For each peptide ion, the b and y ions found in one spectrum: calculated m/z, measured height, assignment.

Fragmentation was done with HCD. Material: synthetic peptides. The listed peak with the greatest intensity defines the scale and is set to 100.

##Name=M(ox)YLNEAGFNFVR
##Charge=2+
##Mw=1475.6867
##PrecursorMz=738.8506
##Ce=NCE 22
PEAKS
175.1190 | 18% "y(1)"; 274.1874 | 11% "y(2)"; 311.1060 | 72% "b(2)"; 421.2558 | 8% "y(3)";
424.1901 | 87% "b(3)"; 535.2987 | 20% "y(4)"; 538.2330 | 17% "b(4)"; 583.8013 | 6% "y(10)²⁺";
665.3329 | 3% "y(11)²⁺"; 667.2756 | 28% "b(5)"; 682.3671 | 14% "y(5)"; 795.3342 | 4% "b(7)";
810.4257 | 69% "y(7)"; 939.4683 | 40% "y(8)"; 942.4026 | 7% "b(8)"; 1053.5112 | 100% "y(9)";
1166.5953 | 57% "y(10)"; 1203.5139 | 5% "b(10)"; 1302.5823 | 6% "b(11)"; 1329.6586 | 6% "y(11)"
//

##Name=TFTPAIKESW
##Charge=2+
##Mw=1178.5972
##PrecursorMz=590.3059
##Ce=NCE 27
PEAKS
205.0972 | 19% "y(1)"; 249.1234 | 100% "b(2)"; 292.1292 | 6% "y(2)"; 350.1711 | 40% "b(3)";
415.7240 | 69% "y(7)²⁺"; 466.2478 | 55% "y(8)²⁺"; 518.2609 | 1% "b(5)"; 549.2667 | 18% "y(4)";
662.3508 | 10% "y(5)"; 733.3879 | 12% "y(6)"; 830.4407 | 90% "y(7)"; 888.4825 | 1% "b(8)";
931.4883 | 29% "y(8)"; 975.5146 | 3% "b(9)"
//

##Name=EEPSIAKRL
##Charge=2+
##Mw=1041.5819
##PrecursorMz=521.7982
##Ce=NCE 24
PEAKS
259.0925 | 10% "b(2)"; 288.2030 | 1% "y(2)"; 392.7556 | 100% "y(7)²⁺"; 416.2980 | 1% "y(3)";
456.2509 | 4% "b(8)²⁺"; 457.2769 | 5% "y(8)²⁺"; 487.3351 | 6% "y(4)"; 600.4191 | 2% "y(5)";
687.4512 | 2% "y(6)"; 784.5040 | 17% "y(7)"
//

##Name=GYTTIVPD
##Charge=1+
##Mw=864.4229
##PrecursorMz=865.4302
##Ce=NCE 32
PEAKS
221.0921 | 29% "b(2)"; 231.0975 | 100% "y(2)"; 322.1397 | 25% "b(3)"; 330.1660 | 40% "y(3)";
423.1874 | 30% "b(4)"; 536.2715 | 25% "b(5)"; 635.3399 | 13% "b(6)"
//

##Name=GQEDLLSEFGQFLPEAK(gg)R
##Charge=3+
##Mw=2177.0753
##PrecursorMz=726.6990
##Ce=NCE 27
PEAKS
175.1190 | 5% "y(1)"; 186.0873 | 27% "b(2)"; 315.1299 | 5% "b(3)"; 357.6983 | 19% "y(5)²⁺";
414.2403 | 3% "y(6)²⁺"; 430.1569 | 6% "b(4)"; 488.2939 | 7% "y(3)"; 543.2409 | 6% "b(5)";
617.3365 | 4% "y(4)"; 656.3250 | 10% "b(6)"; 714.3893 | 100% "y(5)"; 718.3701 | 3% "y(11)²⁺";
761.8860 | 4% "y(12)²⁺"; 818.4281 | 3% "y(13)²⁺"; 827.4734 | 14% "y(6)"; 974.5418 | 11% "y(7)";
1159.6218 | 4% "y(9)"; 1204.5481 | 4% "b(11)"; 1351.6165 | 3% "b(12)"
//

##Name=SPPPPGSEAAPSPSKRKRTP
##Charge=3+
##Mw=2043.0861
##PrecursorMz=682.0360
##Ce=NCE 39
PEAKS
185.0921 | 45% "b(2)"; 282.1448 | 17% "b(3)"; 577.3436 | 9% "y(10)²⁺"; 612.8622 | 8% "y(11)²⁺";
648.3807 | 14% "y(12)²⁺"; 712.9020 | 4% "y(13)²⁺"; 756.4181 | 10% "y(14)²⁺"; 784.9288 | 22% "y(15)²⁺";
833.4552 | 84% "y(16)²⁺"; 881.9816 | 87% "y(17)²⁺"; 930.5079 | 100% "y(18)²⁺"; 1153.6801 | 6% "y(10)";
1665.9031 | 3% "y(16)"
//

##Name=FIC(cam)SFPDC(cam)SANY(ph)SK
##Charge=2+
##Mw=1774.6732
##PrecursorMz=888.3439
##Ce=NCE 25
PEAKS
234.1448 | 3% "y(2)"; 261.1598 | 11% "b(2)"; 421.1904 | 16% "b(3)"; 508.2224 | 4% "b(4)";
561.2021 | 4% "y(9)²⁺"; 634.7363 | 4% "y(10)²⁺"; 655.2908 | 4% "b(5)"; 749.2866 | 4% "y(6)";
758.2676 | 18% "y(12)²⁺"; 909.3172 | 8% "y(7)"; 1024.3441 | 3% "y(8)"; 1121.3970 | 100% "y(9)";
1268.4653 | 12% "y(10)"; 1355.4973 | 14% "y(11)"; 1515.5280 | 3% "y(12)"
//

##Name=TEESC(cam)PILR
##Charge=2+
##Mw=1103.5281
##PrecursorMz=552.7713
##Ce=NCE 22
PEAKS
175.1190 | 11% "y(1)"; 231.0975 | 100% "b(2)"; 288.2030 | 8% "y(2)"; 329.6889 | 1% "y(5)²⁺";
360.1401 | 26% "b(3)"; 373.2049 | 1% "y(6)²⁺"; 401.2871 | 2% "y(3)"; 437.7262 | 10% "y(7)²⁺";
447.1722 | 8% "b(4)"; 498.3398 | 45% "y(4)"; 502.2475 | 6% "y(8)²⁺"; 607.2028 | 7% "b(5)";
658.3705 | 19% "y(5)"; 745.4025 | 45% "y(6)"; 817.3397 | 2% "b(7)"; 874.4451 | 96% "y(7)";
930.4237 | 2% "b(8)"; 1003.4877 | 2% "y(8)"
//

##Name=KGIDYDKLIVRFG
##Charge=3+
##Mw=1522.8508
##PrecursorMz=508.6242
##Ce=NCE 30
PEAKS
186.1237 | 1% "b(2)"; 223.1077 | 3% "y(2)"; 296.1843 | 3% "y(5)²⁺"; 299.2078 | 5% "b(3)";
352.7263 | 2% "y(6)²⁺"; 379.2088 | 9% "y(3)"; 414.2347 | 13% "b(4)"; 416.7738 | 11% "y(7)²⁺";
467.2556 | 12% "b(8)²⁺"; 474.2873 | 4% "y(8)²⁺"; 478.2773 | 65% "y(4)"; 523.7977 | 4% "b(9)²⁺";
555.8190 | 11% "y(9)²⁺"; 573.3319 | 2% "b(10)²⁺"; 577.2980 | 6% "b(5)"; 591.3613 | 100% "y(5)";
613.3324 | 11% "y(10)²⁺"; 669.8745 | 7% "y(11)²⁺"; 692.3250 | 27% "b(6)"; 698.3852 | 49% "y(12)²⁺";
704.4454 | 52% "y(6)"; 820.4199 | 21% "b(7)"; 832.5403 | 6% "y(7)"; 933.5040 | 3% "b(8)";
947.5673 | 3% "y(8)"; 1225.6576 | 3% "y(10)"
//

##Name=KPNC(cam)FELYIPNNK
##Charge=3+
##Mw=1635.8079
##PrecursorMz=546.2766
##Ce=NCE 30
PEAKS
147.1128 | 2% "y(1)"; 236.6293 | 5% "y(4)²⁺"; 261.1557 | 9% "y(2)"; 293.1714 | 2% "y(5)²⁺";
340.1979 | 2% "b(3)"; 375.1987 | 6% "y(3)"; 388.6734 | 2% "b(6)²⁺"; 445.2155 | 4% "b(7)²⁺";
472.2514 | 100% "y(4)"; 500.2286 | 4% "b(4)"; 526.7471 | 2% "b(8)²⁺"; 569.3006 | 1% "y(9)²⁺";
585.3355 | 20% "y(5)"; 647.2970 | 8% "b(5)"; 748.3988 | 17% "y(6)"; 776.3396 | 25% "b(6)";
861.4828 | 6% "y(7)"; 889.4236 | 25% "b(7)"; 1052.4869 | 21% "b(8)"
//

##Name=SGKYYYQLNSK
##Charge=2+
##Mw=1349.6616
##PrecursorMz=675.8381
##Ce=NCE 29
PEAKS
147.1128 | 15% "y(1)"; 234.1448 | 21% "y(2)"; 273.1557 | 32% "b(3)"; 348.1878 | 21% "y(3)";
436.2191 | 59% "b(4)"; 461.2718 | 29% "y(4)"; 589.3304 | 18% "y(5)"; 599.2824 | 24% "b(5)";
603.8113 | 26% "y(9)²⁺"; 632.3220 | 12% "y(10)²⁺"; 752.3937 | 50% "y(6)"; 762.3457 | 6% "b(6)";
890.4043 | 12% "b(7)"; 915.4570 | 76% "y(7)"; 1078.5204 | 100% "y(8)"; 1117.5312 | 3% "b(9)"
//